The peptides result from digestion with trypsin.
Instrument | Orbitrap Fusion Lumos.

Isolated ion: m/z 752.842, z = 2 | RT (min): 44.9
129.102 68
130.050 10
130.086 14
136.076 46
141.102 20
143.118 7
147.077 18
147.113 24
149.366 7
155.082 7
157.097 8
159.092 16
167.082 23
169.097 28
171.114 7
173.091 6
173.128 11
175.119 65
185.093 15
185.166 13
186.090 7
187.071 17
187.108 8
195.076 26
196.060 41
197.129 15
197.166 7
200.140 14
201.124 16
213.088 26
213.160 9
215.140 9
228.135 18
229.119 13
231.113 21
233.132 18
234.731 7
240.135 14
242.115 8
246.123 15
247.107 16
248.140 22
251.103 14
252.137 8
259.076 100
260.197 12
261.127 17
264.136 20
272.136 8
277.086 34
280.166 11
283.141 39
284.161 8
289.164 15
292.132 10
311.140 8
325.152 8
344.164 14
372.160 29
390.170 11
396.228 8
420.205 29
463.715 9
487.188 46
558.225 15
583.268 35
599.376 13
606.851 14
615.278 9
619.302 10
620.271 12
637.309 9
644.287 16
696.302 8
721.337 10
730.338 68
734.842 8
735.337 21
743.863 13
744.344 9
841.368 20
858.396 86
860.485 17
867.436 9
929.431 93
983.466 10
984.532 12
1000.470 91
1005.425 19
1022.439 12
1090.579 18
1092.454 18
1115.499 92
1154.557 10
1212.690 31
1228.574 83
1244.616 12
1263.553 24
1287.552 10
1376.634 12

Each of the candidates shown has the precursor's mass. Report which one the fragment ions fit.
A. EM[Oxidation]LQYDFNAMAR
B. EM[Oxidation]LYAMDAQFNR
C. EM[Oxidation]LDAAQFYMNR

C; EM[Oxidation]LDAAQFYMNR. b and y ions matched to peaks: 5 for A, 6 for B and 12 for C.

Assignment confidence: strong
Interpreted peaks: b2-H2O 259.076, y7 929.431, y9 1115.499, y8 1000.470, y6 858.396, y10 1228.574, y5 730.338, y1 175.119, imm. Y 136.076, b4-H2O 487.188, y4 583.268, b2 277.086, b3-H2O 372.160, y3 420.205, b2-CH4SO 213.088, y6-NH3 841.368, internal M[Oxidation]L-CO 233.132, internal DA 187.071, internal M[Oxidation]L 261.127, internal LD-CO 201.124, y2 289.164, b5-H2O 558.225, internal LD 229.119, b3 390.170, internal FY 311.140, y2-NH3 272.136